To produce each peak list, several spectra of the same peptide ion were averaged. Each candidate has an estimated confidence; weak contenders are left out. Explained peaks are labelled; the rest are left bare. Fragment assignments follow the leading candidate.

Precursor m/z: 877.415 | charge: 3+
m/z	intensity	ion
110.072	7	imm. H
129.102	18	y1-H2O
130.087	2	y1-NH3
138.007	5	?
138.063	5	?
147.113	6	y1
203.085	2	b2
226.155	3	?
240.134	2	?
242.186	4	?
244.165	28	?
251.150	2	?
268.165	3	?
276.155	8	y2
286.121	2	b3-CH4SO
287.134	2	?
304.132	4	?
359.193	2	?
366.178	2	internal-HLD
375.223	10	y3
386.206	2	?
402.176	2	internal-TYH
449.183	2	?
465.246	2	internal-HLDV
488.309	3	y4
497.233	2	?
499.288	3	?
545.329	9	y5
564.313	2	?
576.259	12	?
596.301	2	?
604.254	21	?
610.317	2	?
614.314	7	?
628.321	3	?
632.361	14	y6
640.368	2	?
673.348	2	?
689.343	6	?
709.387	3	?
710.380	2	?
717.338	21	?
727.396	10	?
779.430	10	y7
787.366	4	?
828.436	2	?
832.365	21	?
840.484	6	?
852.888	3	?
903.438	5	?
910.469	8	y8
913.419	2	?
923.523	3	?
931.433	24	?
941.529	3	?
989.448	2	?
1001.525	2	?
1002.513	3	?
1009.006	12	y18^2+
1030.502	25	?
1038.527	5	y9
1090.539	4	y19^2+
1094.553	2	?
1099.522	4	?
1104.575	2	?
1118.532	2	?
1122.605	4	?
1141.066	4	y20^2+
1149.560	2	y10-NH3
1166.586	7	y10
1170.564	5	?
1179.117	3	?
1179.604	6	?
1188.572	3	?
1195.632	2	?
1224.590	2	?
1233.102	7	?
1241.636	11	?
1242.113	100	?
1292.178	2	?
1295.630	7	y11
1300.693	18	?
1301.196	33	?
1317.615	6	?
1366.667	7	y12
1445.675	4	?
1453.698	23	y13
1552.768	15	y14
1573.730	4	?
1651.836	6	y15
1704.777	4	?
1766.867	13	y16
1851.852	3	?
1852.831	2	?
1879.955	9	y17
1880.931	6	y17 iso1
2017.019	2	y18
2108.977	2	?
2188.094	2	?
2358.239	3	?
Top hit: MAM(+15.99)TYHLDVVSAEQQMFSGLVEK (0.85); M(+15.99)AMTYHLDVVSAEQQMFSGLVEK (0.10)
Modifications: oxidation on M3 | Theoretical neutral mass: 2629.2226 Da | Intensity explained: 31% | Backbone bonds with an ion: 21 of 22 | From protein: ATP synthase epsilon chain (atpC, P0A6E6) | Stretches of unproven order: M1-A2

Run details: Sample: Escherichia coli. Fragmentation type: HCD.